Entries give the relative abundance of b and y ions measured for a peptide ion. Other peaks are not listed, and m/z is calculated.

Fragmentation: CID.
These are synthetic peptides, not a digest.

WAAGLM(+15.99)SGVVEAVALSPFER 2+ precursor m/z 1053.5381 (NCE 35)
329.161 2 = b3
386.182 2 = b4
451.230 2 = y3
499.266 5 = b5
548.283 47 = y4
635.315 100 = y5
646.302 4 = b6
687.375 3 = y13²⁺
730.891 4 = y14²⁺
733.334 2 = b7
748.399 29 = y6
790.355 3 = b8
804.409 2 = y15²⁺
819.436 91 = y7
860.951 5 = y16²⁺
889.424 16 = b9
918.504 22 = y8
924.980 13 = y18²⁺
960.498 6 = y19²⁺
988.492 13 = b10
989.541 32 = y9
1117.535 10 = b11
1118.584 41 = y10
1188.572 10 = b12
1217.652 38 = y11
1287.640 30 = b13
1316.721 6 = y12
1358.677 13 = b14
1373.742 15 = y13
1460.774 17 = y14
1471.761 32 = b15
1558.793 12 = b16
1607.810 12 = y15
1720.894 2 = y16
1777.915 3 = y17
1931.957 3 = b19

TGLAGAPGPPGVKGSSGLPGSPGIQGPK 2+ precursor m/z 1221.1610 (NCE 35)
429.246 2 = y4
568.309 1 = b7
696.404 22 = y7
783.436 5 = y8
840.457 2 = y9
860.473 1 = y19²⁺
908.999 22 = y20²⁺
921.989 3 = b22²⁺
937.510 53 = y10
975.526 4 = b12
986.037 100 = y22²⁺
1007.042 1 = b24²⁺
1021.555 6 = y23²⁺
1050.594 13 = y11
1085.584 7 = y25²⁺
1103.621 2 = b13
1107.616 5 = y12
1142.126 3 = y26²⁺
1160.642 2 = b14
1170.637 1 = y27²⁺
1194.648 6 = y13
1247.674 2 = b15
1281.680 3 = y14
1334.706 2 = b16
1338.701 15 = y15
1466.796 8 = y16
1504.812 17 = b18
1622.886 1 = y18
1658.886 1 = b20
1719.939 3 = y19
1745.918 8 = b21
1816.992 5 = y20
1874.013 2 = y21
1971.066 9 = y22

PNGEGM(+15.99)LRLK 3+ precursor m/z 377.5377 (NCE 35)
130.602 2 = y2²⁺
147.113 5 = y1
212.103 14 = b2
260.197 2 = y2
265.195 2 = y4²⁺
269.124 2 = b3
338.712 2 = y5²⁺
367.223 21 = y6²⁺
398.167 6 = b4
416.298 3 = y3
431.744 3 = y7²⁺
436.208 5 = b8²⁺
455.188 3 = b5
460.255 77 = y8²⁺
492.750 9 = b9²⁺
517.277 100 = y9²⁺
529.382 6 = y4
733.439 2 = y6

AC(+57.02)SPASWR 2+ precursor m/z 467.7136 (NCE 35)
175.119 2 = y1
232.075 38 = b2
308.664 2 = y5²⁺
319.107 24 = b3
352.180 6 = y6²⁺
361.198 4 = y2
432.195 10 = y7²⁺
448.230 5 = y3
487.197 2 = b5
519.267 2 = y4
574.229 1 = b6
616.320 59 = y5
703.352 100 = y6
760.308 1 = b7

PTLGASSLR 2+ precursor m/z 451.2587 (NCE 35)
175.119 3 = y1
199.108 29 = b2
288.203 2 = y2
295.666 3 = y6²⁺
312.192 6 = b3
352.208 4 = y7²⁺
369.213 4 = b4
375.235 6 = y3
402.732 2 = y8²⁺
440.250 5 = b5
462.267 24 = y4
527.282 2 = b6
533.304 18 = y5
590.326 89 = y6
703.410 100 = y7
804.457 22 = y8

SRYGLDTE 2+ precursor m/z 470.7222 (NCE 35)
148.060 32 = y1
244.140 29 = b2
249.108 57 = y2
346.672 19 = b6²⁺
364.135 26 = y3
397.196 46 = b7²⁺
407.204 9 = b3
427.206 2 = y7²⁺
464.225 11 = b4
534.241 5 = y5
577.309 73 = b5
692.336 79 = b6
697.304 46 = y6
793.384 100 = b7

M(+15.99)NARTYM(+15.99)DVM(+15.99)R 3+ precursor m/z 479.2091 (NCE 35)
175.119 6 = y1
245.116 9 = b4²⁺
262.086 12 = b2
322.154 15 = y2
333.123 6 = b3
342.146 24 = y5²⁺
377.171 12 = b6²⁺
421.223 24 = y3
423.678 9 = y6²⁺
450.689 27 = b7²⁺
474.202 24 = y7²⁺
489.224 6 = b4
508.202 15 = b8²⁺
536.250 39 = y4
552.252 30 = y8²⁺
557.736 3 = b9²⁺
587.771 100 = y9²⁺
590.271 6 = b5
644.792 39 = y10²⁺
683.285 27 = y5
753.335 6 = b6

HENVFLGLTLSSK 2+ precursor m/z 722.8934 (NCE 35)
234.145 3 = y2
267.109 24 = b2
321.177 9 = y3
370.690 2 = b6²⁺
381.152 9 = b3
399.201 2 = b7²⁺
434.261 10 = y4
455.743 1 = b8²⁺
480.220 28 = b4
483.287 2 = y9²⁺
506.267 3 = b9²⁺
535.309 19 = y5
562.809 1 = b10²⁺
589.843 1 = y11²⁺
606.325 4 = b11²⁺
627.289 21 = b5
648.393 9 = y6
649.841 4 = b12²⁺
654.364 2 = y12²⁺
705.414 89 = y7
740.373 22 = b6
797.394 8 = b7
818.498 29 = y8
910.478 20 = b8
965.567 68 = y9
1011.526 11 = b9
1064.635 30 = y10
1124.610 7 = b10
1178.678 100 = y11
1211.642 9 = b11
1298.674 6 = b12
1307.721 32 = y12

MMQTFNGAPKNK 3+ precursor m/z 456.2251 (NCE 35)
147.113 1 = y1
243.655 2 = y4²⁺
261.156 1 = y2
263.088 20 = b2
307.685 2 = y6²⁺
364.706 3 = y7²⁺
389.251 2 = y3
391.147 8 = b3
438.240 13 = y8²⁺
486.303 11 = y4
488.764 43 = y9²⁺
492.194 3 = b4
552.793 100 = y10²⁺
553.760 82 = b10²⁺
557.341 3 = y5
610.781 6 = b11²⁺
614.362 3 = y6
618.314 87 = y11²⁺
639.263 1 = b5
728.405 2 = y7
810.327 2 = b7

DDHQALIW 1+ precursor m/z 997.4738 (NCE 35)
496.179 5 = b4
567.216 13 = b5
630.361 1 = y5
680.300 45 = b6
767.420 6 = y6
793.384 100 = b7
882.447 4 = y7